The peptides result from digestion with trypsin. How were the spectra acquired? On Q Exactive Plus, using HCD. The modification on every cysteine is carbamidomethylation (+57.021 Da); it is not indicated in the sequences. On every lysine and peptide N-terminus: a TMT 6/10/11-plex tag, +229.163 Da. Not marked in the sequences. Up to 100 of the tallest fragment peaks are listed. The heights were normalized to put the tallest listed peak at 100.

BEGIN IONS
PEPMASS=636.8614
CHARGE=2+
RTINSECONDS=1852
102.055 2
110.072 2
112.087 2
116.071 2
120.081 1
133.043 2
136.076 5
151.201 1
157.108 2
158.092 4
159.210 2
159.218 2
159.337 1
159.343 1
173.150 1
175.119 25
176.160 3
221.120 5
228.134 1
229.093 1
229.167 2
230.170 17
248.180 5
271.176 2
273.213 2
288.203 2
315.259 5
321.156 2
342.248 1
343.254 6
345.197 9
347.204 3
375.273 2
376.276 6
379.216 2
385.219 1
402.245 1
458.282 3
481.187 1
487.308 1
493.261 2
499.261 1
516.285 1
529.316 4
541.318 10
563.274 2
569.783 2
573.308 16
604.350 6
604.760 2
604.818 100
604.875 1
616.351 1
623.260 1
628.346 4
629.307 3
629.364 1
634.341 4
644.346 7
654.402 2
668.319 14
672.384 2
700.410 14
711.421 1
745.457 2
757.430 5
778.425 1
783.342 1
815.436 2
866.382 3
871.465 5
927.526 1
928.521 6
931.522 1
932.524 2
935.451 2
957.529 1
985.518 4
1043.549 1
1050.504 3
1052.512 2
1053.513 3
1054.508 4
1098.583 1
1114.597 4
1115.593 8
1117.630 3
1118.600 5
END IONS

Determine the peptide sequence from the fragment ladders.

In neutral form, the 2+ precursor at m/z 636.8614 has a mass of 1271.708 Da.

In the y series, reading runs from the C-terminus and begins at water plus a proton (19.018):
y1 175.119: +156.101 = R
y2 288.203: +113.084 = L/I
y3 402.245: +114.042 = N
y4 516.285: +114.040 = N
y6 700.410: +184.125 = possibly A + L/I (order not shown)
y7 815.436: +115.026 = D
y8 928.521: +113.085 = L/I
From the final y ion to the whole peptide (MH+): 344.19 = D with the terminal +229.16

b ladder, read from the N-terminal end, beginning with a proton (1.007):
b1 345.197: +344.190 = D with the terminal +229.16
b2 458.282: +113.085 = L/I
b3 573.308: +115.026 = D
b4 644.346: +71.038 = A
b5 757.430: +113.084 = L/I
b6 871.465: +114.035 = N
b7 985.518: +114.053 = N
The gap from the last b ion to the whole peptide (MH+, less water) is 269.19, which corresponds to possibly L/I + R (order not shown)

Assigned peptide DLDAINNIR, theoretical mass 1271.704 Da. The mass differences alone cannot distinguish L from I.

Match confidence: very strong, 99%
Fragment assignments: 175.119 (y(1)), 230.170 (tag ion), 573.308 (b(3)), 700.410 (y(6)), 345.197 (b(1)), 644.346 (b(4)), 928.521 (y(8)), 757.430 (b(5)), 871.465 (b(6)), 985.518 (b(7)), 628.346 (precursor-NH3++), 158.092 (y(1)-NH3), 458.282 (b(2)), 112.087 (Imm-R-NH3), 815.436 (y(7)), 288.203 (y(2)), 157.108 (y(1)-H2O), 271.176 (y(2)-NH3), 499.261 (y(4)-NH3), 616.351 (a(4)), 402.245 (y(3)), 385.219 (y(3)-NH3), 516.285 (y(4))